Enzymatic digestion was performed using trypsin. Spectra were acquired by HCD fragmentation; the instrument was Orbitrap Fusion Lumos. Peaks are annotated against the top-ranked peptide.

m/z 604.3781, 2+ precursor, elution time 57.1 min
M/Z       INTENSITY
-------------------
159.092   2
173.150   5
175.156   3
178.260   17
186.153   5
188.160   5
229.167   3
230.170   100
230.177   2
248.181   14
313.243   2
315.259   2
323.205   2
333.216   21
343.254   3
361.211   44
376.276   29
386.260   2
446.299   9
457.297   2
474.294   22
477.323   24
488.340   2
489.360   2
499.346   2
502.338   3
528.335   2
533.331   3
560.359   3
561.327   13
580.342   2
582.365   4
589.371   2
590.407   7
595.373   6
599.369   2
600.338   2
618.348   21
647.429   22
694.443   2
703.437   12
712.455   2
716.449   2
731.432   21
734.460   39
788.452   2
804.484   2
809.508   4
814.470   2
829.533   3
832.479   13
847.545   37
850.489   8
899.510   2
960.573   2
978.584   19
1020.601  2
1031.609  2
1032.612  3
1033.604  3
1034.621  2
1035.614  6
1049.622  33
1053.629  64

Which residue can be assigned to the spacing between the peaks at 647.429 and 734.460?
The interval measures 87.031 and matches serine (S), residue mass 87.032.

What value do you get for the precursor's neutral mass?
The value is 1206.742 Da, the product of (m/z − 1.00728) and 2.

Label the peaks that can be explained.
376.276: y1+, 477.323: y2+, 590.407: y3+, 647.429: y4+, 734.460: y5+, 847.545: y6+, 361.211: b1+, 474.294: b2+, 561.327: b3+, 618.348: b4+, 731.432: b5+, 832.479: b6+, 716.449: y5-H2O+, 829.533: y6-H2O+, 600.338: b4-H2O+, 814.470: b6-H2O+, 333.216: a1+, 446.299: a2+, 533.331: a3+, 703.437: a5+, 804.484: a6+, 595.373: precursor-H2O++, 230.170: whole tag

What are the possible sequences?
1) (tmt)-MLSGLTK(tmt) - 0.99